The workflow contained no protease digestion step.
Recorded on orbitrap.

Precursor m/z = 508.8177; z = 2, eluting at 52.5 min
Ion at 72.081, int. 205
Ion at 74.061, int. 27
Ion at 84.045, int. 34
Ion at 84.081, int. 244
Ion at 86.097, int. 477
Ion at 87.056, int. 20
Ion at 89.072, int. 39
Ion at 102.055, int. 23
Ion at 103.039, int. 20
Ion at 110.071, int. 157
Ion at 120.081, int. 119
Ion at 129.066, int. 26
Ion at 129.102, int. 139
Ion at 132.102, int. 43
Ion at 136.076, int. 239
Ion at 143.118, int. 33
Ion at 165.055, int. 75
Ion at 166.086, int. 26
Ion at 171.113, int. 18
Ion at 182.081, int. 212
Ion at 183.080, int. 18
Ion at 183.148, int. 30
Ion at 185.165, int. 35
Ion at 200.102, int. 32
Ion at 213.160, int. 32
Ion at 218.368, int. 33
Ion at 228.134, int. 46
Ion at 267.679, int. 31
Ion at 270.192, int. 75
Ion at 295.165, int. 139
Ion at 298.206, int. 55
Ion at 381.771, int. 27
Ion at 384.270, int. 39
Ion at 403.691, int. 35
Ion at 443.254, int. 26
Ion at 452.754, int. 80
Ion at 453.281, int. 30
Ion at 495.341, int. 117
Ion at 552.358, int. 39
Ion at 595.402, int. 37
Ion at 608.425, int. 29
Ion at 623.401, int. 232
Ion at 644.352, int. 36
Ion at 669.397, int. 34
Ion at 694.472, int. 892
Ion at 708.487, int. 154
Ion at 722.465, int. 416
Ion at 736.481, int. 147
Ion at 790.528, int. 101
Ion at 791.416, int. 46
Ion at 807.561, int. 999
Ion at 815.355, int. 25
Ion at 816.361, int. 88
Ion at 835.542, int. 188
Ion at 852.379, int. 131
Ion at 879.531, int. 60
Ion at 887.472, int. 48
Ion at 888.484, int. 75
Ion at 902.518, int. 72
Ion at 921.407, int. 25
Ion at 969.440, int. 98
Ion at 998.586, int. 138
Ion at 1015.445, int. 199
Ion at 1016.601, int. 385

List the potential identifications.
RLPKGAVLY, 99%

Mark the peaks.
72.081 -> Imm-V; 84.081 -> Imm-K-NH3; 86.097 -> Imm-L/I; 136.076 -> Imm-Y; 182.081 -> y1; 228.134 -> GAV internal; 267.679 -> b5-H2O^2; 270.192 -> b2; 295.165 -> y2; 453.281 -> PKGAV internal; 495.341 -> b4; 552.358 -> b5; 595.402 -> a6; 623.401 -> b6; 694.472 -> a7; 722.465 -> b7; 807.561 -> a8; 835.542 -> b8

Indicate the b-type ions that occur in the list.
b2, b4, b5, b6, b7 and b8.